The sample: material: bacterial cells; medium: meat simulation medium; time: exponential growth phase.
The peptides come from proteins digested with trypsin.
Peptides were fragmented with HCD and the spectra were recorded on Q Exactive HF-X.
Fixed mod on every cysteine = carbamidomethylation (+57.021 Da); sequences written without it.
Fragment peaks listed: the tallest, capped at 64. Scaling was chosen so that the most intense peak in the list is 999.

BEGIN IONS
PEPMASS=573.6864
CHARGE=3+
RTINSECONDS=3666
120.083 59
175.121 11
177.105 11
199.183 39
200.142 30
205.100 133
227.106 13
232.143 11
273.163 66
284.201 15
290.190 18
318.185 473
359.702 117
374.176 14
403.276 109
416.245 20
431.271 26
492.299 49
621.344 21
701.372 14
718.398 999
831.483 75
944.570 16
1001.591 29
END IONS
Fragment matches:
200.14  a2+
ID: NIELIHLQTALAALAK - about even